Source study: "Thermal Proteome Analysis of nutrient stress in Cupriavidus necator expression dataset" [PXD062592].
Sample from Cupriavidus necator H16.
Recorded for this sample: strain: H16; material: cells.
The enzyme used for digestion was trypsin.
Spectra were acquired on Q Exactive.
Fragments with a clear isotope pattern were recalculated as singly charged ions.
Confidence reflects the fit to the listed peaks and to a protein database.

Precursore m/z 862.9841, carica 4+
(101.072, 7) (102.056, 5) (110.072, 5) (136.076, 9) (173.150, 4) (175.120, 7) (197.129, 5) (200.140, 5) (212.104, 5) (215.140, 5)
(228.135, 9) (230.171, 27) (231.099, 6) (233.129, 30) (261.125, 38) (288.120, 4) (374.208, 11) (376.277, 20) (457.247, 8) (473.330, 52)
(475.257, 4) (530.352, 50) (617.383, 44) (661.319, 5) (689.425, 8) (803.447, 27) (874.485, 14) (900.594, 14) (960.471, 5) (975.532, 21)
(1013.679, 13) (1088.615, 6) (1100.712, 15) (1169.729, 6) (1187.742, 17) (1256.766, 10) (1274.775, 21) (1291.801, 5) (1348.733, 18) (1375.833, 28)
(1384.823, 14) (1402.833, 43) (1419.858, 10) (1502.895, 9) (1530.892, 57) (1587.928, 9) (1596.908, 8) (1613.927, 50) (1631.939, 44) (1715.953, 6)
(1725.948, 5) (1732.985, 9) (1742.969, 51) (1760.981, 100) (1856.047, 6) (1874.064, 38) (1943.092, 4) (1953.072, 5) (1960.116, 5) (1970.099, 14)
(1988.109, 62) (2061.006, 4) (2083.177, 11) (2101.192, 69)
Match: [TMT6plex]-AK[TMT6plex]IELSSSQQTEINLPYITADASGPK[TMT6plex], very strong
PTMs: a TMT 6/10/11-plex tag on the N-terminus, a TMT 6/10/11-plex tag on K2 and a TMT 6/10/11-plex tag on K26
Chemical formula: C144[13C]12H257N34[15N]3O49
Calculated mass: 3447.9070 Da
Precursor mass error: +0.1 ppm
Intensity explained: 90%
Backbone bonds with an ion: 20 of 25
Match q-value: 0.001
Explained peaks:
imm Q: 101.072
imm E: 102.056
imm Y: 136.076
IT-H2O internal: 197.129
IN-CO internal: 200.140
IT internal: 215.140
IN internal: 228.135
cleaved tag: 230.171
TE internal: 231.099
PY-CO internal: 233.129
PY internal: 261.125
TAD internal: 288.120
LPY internal: 374.208
y1: 376.277
y2: 473.330
PYIT internal: 475.257
y3: 530.352
y4: 617.383
PYITAD internal: 661.319
y6: 803.447
y7: 874.485
b4: 900.594
y8: 975.532
b5: 1013.679
y9: 1088.615
b6: 1100.712
b7-H2O: 1169.729
b7: 1187.742
b8-H2O: 1256.766
b8: 1274.775
y11: 1348.733
b9-H2O: 1384.823
b9: 1402.833
a10: 1502.895
b10: 1530.892
b11-H2O: 1613.927
b11: 1631.939
a12: 1732.985
b12-H2O: 1742.969
b12: 1760.981
b13-H2O: 1856.047
b13: 1874.064
a14: 1960.116
b14-H2O: 1970.099
b14: 1988.109
b15-H2O: 2083.177
b15: 2101.192